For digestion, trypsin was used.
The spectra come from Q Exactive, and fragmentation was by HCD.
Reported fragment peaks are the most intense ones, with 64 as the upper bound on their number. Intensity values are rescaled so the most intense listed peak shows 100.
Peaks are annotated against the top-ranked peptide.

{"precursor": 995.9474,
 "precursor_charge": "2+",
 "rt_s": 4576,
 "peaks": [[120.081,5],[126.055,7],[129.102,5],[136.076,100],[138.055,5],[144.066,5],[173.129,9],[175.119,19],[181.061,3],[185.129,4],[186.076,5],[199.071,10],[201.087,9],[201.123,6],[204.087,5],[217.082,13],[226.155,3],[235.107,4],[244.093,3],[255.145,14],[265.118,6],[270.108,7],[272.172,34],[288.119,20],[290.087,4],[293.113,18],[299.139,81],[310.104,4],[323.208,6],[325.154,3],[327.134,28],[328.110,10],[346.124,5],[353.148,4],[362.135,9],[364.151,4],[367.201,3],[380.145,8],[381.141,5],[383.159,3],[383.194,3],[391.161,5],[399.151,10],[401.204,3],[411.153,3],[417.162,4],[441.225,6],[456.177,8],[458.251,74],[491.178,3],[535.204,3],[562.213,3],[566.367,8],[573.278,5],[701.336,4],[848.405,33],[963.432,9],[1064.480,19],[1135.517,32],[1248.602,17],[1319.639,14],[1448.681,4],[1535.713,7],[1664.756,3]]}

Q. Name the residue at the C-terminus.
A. R (arginine).

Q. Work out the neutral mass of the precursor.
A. 1989.880 Da; that is (m/z − 1.00728) times 2.

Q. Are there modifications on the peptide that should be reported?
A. None to report.

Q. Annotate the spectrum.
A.
imm. F 120.08
imm. Y 136.08
y1 175.12
int(AL) 185.13
int(ES-H2O) 199.07
int(EA) 201.09
int(ES) 217.08
int(QD) 244.09
y2-NH3 255.15
int(YE-CO) 265.12
int(SEA-H2O) 270.11
y2 272.17
int(SEA) 288.12
int(YE) 293.11
a2 299.14
b2 327.13
int(ESE) 346.12
int(YES-H2O) 362.14
int(TDF) 364.15
int(YES) 380.15
int(DFQ) 391.16
int(SEAL) 401.20
int(ESEA) 417.16
y3-NH3 441.23
b3 456.18
y3 458.25
y4 573.28
y5 701.34
y6 848.41
y7 963.43
y8 1064.48
y9 1135.52
y10 1248.60
y11 1319.64
y12 1448.68
y13 1535.71
y14 1664.76

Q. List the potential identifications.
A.
1) YYESEALATDFQDWPR (0.99)

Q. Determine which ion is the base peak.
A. The signal at m/z 136.076 corresponds to imm. Y, namely the immonium ion of tyrosine.